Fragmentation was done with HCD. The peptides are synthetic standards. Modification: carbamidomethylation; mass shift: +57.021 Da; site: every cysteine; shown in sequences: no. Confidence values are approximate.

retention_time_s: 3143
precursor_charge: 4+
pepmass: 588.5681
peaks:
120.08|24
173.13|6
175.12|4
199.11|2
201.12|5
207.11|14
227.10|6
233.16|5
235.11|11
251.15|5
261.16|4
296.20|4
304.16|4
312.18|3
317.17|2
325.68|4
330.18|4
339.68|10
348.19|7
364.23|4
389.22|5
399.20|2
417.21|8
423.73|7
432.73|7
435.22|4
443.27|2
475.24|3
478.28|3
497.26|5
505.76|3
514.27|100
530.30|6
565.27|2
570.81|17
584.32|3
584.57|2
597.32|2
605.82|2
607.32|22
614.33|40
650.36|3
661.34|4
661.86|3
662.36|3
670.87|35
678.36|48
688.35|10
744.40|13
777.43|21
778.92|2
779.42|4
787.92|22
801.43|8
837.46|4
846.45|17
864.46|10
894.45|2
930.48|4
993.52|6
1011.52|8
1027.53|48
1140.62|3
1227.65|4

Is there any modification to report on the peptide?
No, nothing to report.

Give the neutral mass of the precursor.
2350.243 Da, from (m/z − 1.00728) × 4.

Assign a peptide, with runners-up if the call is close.
LHLNEAVSFLSLPELVNYHR (confident, 99%)

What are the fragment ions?
175.12 → y1 +R
312.18 → y2 +H
475.24 → y3 +Y
688.35 → y5 +VN
801.43 → y6 +L
930.48 → y7 +E
1027.53 → y8 +P
514.27 → y8^2
1140.62 → y9 +L
570.81 → y9^2
1227.65 → y10 +S
614.33 → y10^2
670.87 → y11^2 +L
744.40 → y12^2 +F
787.92 → y13^2 +S
837.46 → y14^2 +V
251.15 → b2 +LH
364.23 → b3 +L
478.28 → b4 +N
607.32 → b5 +E
304.16 → b5^2
678.36 → b6 +A
339.68 → b6^2
777.43 → b7 +V
389.22 → b7^2
864.46 → b8 +S
432.73 → b8^2
1011.52 → b9 +F
505.76 → y8-NH3^2
661.86 → y11-H2O^2
662.36 → y11-NH3^2
778.92 → y13-H2O^2
661.34 → b6-NH3
846.45 → b8-H2O
423.73 → b8-H2O^2
993.52 → b9-H2O
497.26 → b9-H2O^2
597.32 → b11-H2O^2
650.36 → a6
584.32 → precursor-NH3^4
173.13 → internal LS-CO
199.11 → internal PE-CO
201.12 → internal LS
207.11 → internal SF-CO
227.10 → internal PE
233.16 → internal FL-CO
235.11 → internal SF
261.16 → internal FL
330.18 → internal SFL-H2O
348.19 → internal SFL
435.22 → internal SFLS
120.08 → F immonium
584.57 → precursor-NH3^4+i
779.42 → y13-H2O^2+i

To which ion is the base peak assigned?
m/z: 514.27 | Ion: y8^2 | Description: the last 8 residues (PELVNYHR), charge 2+

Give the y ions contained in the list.
y1, y2, y3, y5, y6, y7, y8, y9, y10, y11, y12, y13 and y14.

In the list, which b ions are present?
b2, b3, b4, b5, b6, b7, b8 and b9.